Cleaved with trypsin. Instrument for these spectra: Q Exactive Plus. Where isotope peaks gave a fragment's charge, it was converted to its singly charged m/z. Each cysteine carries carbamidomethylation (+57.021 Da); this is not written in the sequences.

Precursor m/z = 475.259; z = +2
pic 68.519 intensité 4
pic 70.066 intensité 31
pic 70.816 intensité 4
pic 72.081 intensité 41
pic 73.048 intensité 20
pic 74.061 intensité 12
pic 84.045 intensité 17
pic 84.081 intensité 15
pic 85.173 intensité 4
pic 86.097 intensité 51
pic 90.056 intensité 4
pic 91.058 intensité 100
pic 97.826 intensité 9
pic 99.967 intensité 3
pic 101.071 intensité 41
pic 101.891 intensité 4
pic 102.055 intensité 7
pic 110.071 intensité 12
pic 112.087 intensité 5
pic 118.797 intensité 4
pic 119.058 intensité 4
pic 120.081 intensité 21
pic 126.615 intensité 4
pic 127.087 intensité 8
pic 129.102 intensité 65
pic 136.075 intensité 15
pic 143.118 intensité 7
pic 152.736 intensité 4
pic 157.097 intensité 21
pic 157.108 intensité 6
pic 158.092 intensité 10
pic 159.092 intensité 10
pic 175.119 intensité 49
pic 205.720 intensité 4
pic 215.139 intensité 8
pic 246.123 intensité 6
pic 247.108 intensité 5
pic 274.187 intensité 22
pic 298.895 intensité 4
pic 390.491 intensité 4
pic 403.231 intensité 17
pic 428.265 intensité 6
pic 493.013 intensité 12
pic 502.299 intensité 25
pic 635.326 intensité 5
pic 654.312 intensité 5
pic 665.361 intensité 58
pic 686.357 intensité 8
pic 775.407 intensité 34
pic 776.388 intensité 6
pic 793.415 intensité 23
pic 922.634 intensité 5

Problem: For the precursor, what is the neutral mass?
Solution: Neutral mass: 948.503 Da; formula: (m/z − 1.00728) × 2.

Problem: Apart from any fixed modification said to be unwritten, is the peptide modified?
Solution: No modification to report.

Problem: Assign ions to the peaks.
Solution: immonium V at 72.081, immonium E-H2O at 84.045, immonium Q at 101.071, immonium E at 102.055, immonium R-NH3 at 112.087, a2 at 129.102, immonium Y at 136.075, b2 at 157.097, y1-H2O at 157.108, y1-NH3 at 158.092, y1 at 175.119, y2 at 274.187, y3 at 403.231, y4 at 502.299, y5 at 665.361, y6-NH3 at 776.388, y6 at 793.415

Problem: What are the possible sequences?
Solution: GVQYVEVR
Estimated confidence: near certain

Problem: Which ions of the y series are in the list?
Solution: y1, y2, y3, y4, y5 and y6.